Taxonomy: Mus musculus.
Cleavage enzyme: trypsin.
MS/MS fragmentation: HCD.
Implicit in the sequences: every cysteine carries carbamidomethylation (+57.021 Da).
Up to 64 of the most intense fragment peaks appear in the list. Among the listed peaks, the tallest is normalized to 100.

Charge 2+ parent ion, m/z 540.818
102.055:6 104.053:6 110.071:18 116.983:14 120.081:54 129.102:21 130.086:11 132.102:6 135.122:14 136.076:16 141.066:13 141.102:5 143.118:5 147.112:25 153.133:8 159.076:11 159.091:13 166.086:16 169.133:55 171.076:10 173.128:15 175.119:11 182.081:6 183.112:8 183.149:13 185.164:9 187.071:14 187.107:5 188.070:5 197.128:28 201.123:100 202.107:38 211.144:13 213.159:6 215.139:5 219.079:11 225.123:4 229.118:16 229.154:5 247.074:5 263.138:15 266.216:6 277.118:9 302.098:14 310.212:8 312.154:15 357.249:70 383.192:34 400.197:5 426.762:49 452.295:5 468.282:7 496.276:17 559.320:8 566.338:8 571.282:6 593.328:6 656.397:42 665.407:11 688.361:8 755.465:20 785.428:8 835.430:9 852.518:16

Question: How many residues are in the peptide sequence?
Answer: Residue count: 10.

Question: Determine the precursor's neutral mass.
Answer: 1079.621 Da; that is (m/z − 1.00728) times 2.

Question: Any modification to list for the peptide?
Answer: The answer is no.

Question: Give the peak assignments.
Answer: 147.112 [y1 +K]; 357.249 [y3 +PI]; 656.397 [y6 +DAI]; 755.465 [y7 +V]; 852.518 [y8 +P]; 426.762 [y8^2]; 229.118 [b2 +DL]; 129.102 [y1-H2O]; 130.086 [y1-NH3]; 201.123 [a2]; 310.212 [LPV internal]; 312.154 [PVD internal]; 383.192 [PVDA internal]; 496.276 [PVDAI internal]; 593.328 [PVDAIP internal]

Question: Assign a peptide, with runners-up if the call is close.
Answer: DLPVDAIPIK, probability 99%

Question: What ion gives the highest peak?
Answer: m/z 201.123, ion a2, the first 2 residues (DL), charge 1+, minus CO.

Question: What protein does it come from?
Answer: Nebulin (Neb, A0A571BF58), residues 2523 to 2532.